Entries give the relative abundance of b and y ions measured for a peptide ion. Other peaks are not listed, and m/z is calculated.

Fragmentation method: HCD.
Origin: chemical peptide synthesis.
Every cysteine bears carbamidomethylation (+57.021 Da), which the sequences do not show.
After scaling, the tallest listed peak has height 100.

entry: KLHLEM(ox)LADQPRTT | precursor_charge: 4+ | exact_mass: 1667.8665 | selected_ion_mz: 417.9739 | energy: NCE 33
881.491, 3 b7
768.407, 10 b6
717.353, 4 y6
621.372, 5 b5
602.326, 4 y5
534.281, 10 b9^2
492.329, 4 b4
476.768, 11 b8^2
474.267, 100 y4
441.249, 31 b7^2
384.707, 59 b6^2
379.245, 7 b3
377.214, 10 y3
311.190, 15 b5^2
256.807, 2 b6^3
242.186, 3 b2
237.637, 13 y4^2
221.113, 1 y2
120.066, 11 y1

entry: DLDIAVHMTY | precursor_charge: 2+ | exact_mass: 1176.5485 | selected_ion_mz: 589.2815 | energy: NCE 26
996.482, 25 b9
949.445, 95 y8
895.434, 11 b8
834.418, 38 y7
764.394, 8 b7
721.334, 79 y6
650.297, 26 y5
627.335, 4 b6
551.228, 36 y4
531.768, 2 y9^2
528.266, 12 b5
498.745, 3 b9^2
475.226, 1 y8^2
457.229, 14 b4
417.713, 1 y7^2
414.169, 3 y3
382.701, 1 b7^2
344.145, 100 b3
283.129, 10 y2
229.118, 66 b2
182.081, 40 y1

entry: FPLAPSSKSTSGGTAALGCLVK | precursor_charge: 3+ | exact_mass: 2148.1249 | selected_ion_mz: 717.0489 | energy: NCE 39
1623.837, 2 y17
1449.773, 2 y15
1321.678, 19 y14
1234.646, 12 y13
1217.616, 3 b13
1133.598, 17 y12
1046.566, 19 y11
989.545, 9 y10
932.523, 7 y9
896.467, 5 y19^2
860.949, 15 y18^2
831.476, 20 y8
812.422, 2 y17^2
768.906, 4 y16^2
760.439, 32 y7
725.390, 5 y15^2
700.366, 4 b7
689.401, 39 y6
609.312, 2 b13^2
576.317, 69 y5
519.296, 19 y4
429.250, 50 b4
416.241, 4 y8^2
359.265, 20 y3
358.213, 45 b3
345.204, 1 y6^2
246.181, 41 y2
245.128, 100 b2
147.113, 48 y1

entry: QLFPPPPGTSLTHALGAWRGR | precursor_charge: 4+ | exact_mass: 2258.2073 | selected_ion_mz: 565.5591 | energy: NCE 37
887.479, 22 y17^2
886.501, 2 y8
838.953, 54 y16^2
815.464, 3 y7
790.426, 100 y15^2
741.900, 31 y14^2
713.389, 11 y13^2
702.379, 3 y6
680.377, 2 b6
662.865, 11 y12^2
624.339, 6 y18^3
619.349, 7 y11^2
591.988, 11 y17^3
583.324, 3 b5
562.807, 12 y10^2
559.638, 60 y16^3
527.287, 30 y15^3
512.283, 14 y9^2
486.271, 4 b4
443.754, 7 y8^2
408.235, 3 y7^2
389.218, 16 b3
375.541, 2 y10^3
341.858, 3 y9^3
242.150, 16 b2
232.140, 2 y2
175.119, 6 y1
130.085, 2 y3^3

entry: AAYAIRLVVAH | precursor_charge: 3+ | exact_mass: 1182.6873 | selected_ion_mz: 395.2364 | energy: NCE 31
957.588, 8 b9
878.557, 3 y8
807.520, 2 y7
694.436, 1 y6
556.832, 11 y10^2
538.335, 1 y5
521.314, 31 y9^2
439.782, 32 y8^2
425.251, 1 y4
404.264, 10 y7^2
347.722, 2 y6^2
326.182, 6 y3
306.145, 3 b3
227.114, 28 y2
156.077, 100 y1
143.081, 18 b2